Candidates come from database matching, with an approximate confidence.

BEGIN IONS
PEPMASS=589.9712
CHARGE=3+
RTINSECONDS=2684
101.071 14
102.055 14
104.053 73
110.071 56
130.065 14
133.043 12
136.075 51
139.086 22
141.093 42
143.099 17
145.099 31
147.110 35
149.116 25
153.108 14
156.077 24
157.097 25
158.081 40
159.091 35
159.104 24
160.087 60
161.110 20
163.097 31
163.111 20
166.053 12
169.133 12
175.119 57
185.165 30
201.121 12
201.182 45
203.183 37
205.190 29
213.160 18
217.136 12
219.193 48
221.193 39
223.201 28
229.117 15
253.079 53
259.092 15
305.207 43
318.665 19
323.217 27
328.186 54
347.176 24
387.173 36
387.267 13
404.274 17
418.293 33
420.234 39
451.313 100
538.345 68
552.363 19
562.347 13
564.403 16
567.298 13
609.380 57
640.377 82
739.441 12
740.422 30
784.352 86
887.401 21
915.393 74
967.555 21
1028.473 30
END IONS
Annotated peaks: 451.313 -> y1 +K[iTRAQ8plex] | 538.345 -> y2 +S | 609.380 -> y3 +A | 740.422 -> y4 +M | 420.234 -> b1 +[iTRAQ8plex]-D | 567.298 -> b2 +F | 784.352 -> b4 +C[Carbamidomethyl]G | 915.393 -> b5 +M | 1028.473 -> b6 +L | 887.401 -> a5 | 104.053 -> immonium M | 133.043 -> immonium C(cam) | 305.207 -> intact tag
Ranked matches:
* [iTRAQ8plex]-DFC[Carbamidomethyl]GMLMASK[iTRAQ8plex] - high, 99%
Modified residues: an iTRAQ 8-plex tag on the N-terminus, carbamidomethylation on C3 and an iTRAQ 8-plex tag on K10
Mass error: -3.5 ppm
Share of listed intensity explained: 31%
Cleavages seen: 8 of 9
Organism: Penaeus vannamei
Observed mass: 1766.892 Da

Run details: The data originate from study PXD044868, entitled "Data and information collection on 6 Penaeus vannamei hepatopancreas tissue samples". The sample derives from Penaeus vannamei. Proteolytic enzyme: trypsin. Instrument used: Q Exactive HF.